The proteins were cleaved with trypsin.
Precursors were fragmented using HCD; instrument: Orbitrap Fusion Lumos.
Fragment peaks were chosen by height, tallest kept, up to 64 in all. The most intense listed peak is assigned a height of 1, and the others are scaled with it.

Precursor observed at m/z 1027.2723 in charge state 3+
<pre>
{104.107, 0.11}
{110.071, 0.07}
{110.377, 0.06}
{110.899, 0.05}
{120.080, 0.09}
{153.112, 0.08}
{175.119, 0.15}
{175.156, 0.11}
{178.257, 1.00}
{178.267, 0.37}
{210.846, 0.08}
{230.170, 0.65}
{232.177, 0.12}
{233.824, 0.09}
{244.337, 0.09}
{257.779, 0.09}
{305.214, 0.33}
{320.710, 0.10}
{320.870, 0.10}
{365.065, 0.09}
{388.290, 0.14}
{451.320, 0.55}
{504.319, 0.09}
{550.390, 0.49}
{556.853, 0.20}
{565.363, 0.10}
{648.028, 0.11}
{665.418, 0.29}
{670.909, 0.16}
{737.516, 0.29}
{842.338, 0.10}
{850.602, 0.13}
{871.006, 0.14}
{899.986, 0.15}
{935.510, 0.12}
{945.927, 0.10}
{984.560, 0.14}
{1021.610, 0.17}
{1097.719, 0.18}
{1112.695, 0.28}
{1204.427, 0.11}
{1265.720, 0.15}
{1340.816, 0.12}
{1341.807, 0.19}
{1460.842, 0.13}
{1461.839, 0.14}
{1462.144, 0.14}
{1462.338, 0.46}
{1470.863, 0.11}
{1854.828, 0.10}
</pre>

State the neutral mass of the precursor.
3078.795 Da, which is the difference m/z − 1.00728 multiplied by 3.

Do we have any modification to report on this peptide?
Yes. The peptide carries the following: a TMTpro tag on the N-terminus, a TMTpro tag on K1, a TMTpro tag on K13 and a TMTpro tag on K16.

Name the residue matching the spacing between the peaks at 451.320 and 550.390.
For a gap of 99.070, the match is valine (V), with residue mass 99.068.

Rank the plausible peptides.
[+304.2071]-K[+304.2071]IFDIDEAEEAIK[+304.2071]DVK[+304.2071] (high, 99%)

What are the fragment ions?
451.320 -> y1, 550.390 -> y2, 305.214 -> whole tag, 737.516 -> b1, 665.418 -> y3, 1112.695 -> b4, 556.853 -> b4^2, 1097.719 -> y4, 670.909 -> b6^2, 899.986 -> b10^2, 1265.720 -> b14^2, 984.560 -> y12^2, 850.602 -> b2, 935.510 -> b11^2, 1340.816 -> b6, 120.080 -> immonium F